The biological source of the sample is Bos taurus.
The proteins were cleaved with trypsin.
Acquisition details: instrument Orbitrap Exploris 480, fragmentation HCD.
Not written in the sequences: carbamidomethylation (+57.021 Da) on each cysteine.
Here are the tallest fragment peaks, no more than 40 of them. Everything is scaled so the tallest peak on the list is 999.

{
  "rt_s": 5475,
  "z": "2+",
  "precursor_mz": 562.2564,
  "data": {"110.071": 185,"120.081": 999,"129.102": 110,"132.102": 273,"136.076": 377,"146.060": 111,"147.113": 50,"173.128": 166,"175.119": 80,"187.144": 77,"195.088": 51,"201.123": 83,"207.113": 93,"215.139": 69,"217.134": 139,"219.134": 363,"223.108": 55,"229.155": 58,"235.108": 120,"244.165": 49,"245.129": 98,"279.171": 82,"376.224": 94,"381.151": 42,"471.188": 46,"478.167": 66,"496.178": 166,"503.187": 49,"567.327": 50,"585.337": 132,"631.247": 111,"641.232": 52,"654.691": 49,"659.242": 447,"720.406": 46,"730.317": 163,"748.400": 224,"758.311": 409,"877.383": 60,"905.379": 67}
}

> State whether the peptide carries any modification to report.
None to report.

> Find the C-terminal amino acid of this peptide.
Residue: leucine or isoleucine (L/I).

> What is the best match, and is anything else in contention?
HGGEDYVFSL, probability 0.99

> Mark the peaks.
110.071 is H immonium, 120.081 is F immonium, 132.102 is y(1), 136.076 is Y immonium, 195.088 is b(2), 201.123 is y(2)-H2O, 207.113 is internal FS-CO, 219.134 is y(2), 235.108 is internal FS, 381.151 is b(4), 478.167 is b(5)-H2O, 496.178 is b(5), 631.247 is a(6), 641.232 is b(6)-H2O, 659.242 is b(6), 730.317 is a(7), 758.311 is b(7), 877.383 is a(8), 905.379 is b(8)

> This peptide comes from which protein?
Cytochrome c1, heme protein, mitochondrial (CYC1, P00125), residues 205 to 214.

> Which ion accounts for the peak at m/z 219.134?
The ion y(2) accounts for m/z 219.134: the last 2 residues (SL), charge 1+.